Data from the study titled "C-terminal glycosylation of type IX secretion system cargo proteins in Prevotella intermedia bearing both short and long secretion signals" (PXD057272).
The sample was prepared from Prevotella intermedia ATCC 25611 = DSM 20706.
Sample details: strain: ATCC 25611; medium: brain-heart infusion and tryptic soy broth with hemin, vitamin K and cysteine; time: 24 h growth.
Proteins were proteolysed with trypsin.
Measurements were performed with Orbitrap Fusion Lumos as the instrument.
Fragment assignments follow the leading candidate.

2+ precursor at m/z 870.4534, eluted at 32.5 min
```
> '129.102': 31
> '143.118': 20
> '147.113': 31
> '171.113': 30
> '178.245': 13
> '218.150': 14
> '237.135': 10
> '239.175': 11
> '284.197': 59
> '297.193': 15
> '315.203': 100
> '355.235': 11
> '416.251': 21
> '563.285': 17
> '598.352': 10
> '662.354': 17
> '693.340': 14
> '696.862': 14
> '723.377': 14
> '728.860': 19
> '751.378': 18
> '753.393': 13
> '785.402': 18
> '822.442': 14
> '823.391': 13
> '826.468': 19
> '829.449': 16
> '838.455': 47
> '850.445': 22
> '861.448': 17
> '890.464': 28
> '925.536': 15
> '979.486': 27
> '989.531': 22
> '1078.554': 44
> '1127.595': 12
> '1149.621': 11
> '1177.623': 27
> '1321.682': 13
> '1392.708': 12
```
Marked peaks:
mz,ion
147.11,y1+ +K
218.15,y2+ +A
315.20,y3+ +P
416.25,y4+ +T
563.29,y5+ +M[Oxidation]
662.35,y6+ +V
890.46,y8+ +EV
989.53,y9+ +V
693.34,y13++
728.86,y14++ +A
785.40,y15++ +L
171.11,b2+ +GL
284.20,b3+ +L
355.24,b4+ +A
751.38,b8+
850.45,b9+ +V
979.49,b10+ +E
1078.55,b11+ +V
1177.62,b12+ +V
129.10,y1-H2O+
297.19,y3-H2O+
598.35,y6-CH4SO+
826.47,y8-CH4SO+
925.54,y9-CH4SO+
1321.68,y13-CH4SO+
1392.71,y14-CH4SO+
696.86,y14-CH4SO++
143.12,a2+
723.38,a8+
822.44,a9+
1149.62,a12+
838.46,p-CH4SO++
861.45,p-H2O++
237.14,int. HV
Proposed sequence: GLLASGN[Deamidated]HVEVVM[Oxidation]TPAK (80%)
Observed mass: 1738.892 Da